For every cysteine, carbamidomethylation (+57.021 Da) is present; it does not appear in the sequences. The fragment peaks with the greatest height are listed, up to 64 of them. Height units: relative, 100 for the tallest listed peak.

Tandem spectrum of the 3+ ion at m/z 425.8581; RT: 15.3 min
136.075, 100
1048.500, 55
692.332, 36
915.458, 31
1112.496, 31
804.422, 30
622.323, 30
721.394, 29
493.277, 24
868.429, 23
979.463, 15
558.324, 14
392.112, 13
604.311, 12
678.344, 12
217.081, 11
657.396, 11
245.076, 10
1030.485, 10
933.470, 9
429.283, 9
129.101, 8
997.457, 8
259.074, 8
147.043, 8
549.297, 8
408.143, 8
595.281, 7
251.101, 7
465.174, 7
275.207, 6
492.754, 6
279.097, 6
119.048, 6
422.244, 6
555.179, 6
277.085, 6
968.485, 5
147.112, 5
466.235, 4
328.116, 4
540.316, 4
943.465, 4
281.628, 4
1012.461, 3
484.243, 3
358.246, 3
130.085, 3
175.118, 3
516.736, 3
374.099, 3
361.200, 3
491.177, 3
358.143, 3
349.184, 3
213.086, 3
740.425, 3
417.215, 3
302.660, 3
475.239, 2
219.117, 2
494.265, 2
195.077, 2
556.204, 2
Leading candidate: YDEM[Oxidation]VEAM[Oxidation]KK
Confidence: 99%
Chemical formula: C53H86N12O20S2
Share of listed intensity explained: 68%
Bonds covered: 9 of 9
Fragment ions: y1-18 129.10 | y1-17 130.09 | Imm-Y 136.08 | y1 147.11 | DE-28 internal 217.08 | DE internal 245.08 | a2 251.10 | EM[Oxidation]-18 internal 259.07 | y2 275.21 | EM[Oxidation] internal 277.09 | b2 279.10 | y5-18^2 302.66 | y3-64 358.25 | y6^2 361.20 | DEM[Oxidation]-18 internal 374.10 | DEM[Oxidation] internal 392.11 | b3 408.14 | y3 422.24 | y4-64 429.28 | b4-64 491.18 | y4 493.28 | b4 555.18 | y5-64 558.32 | y5-18 604.31 | y5 622.32 | y6-64 657.40 | y6 721.39 | y7 868.43 | y8-64 933.47 | y8-18 979.46 | y8 997.46 | y9-64 1048.50 | y9 1112.50

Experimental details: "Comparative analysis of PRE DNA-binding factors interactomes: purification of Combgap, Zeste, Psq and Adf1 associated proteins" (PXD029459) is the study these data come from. The sample under study is from Drosophila melanogaster. Experimental condition: strain: S2 cells; material: nuclear extract; extract: immunoprecipitation eluate. The proteins had been digested by trypsin. The data come from Orbitrap Fusion Lumos.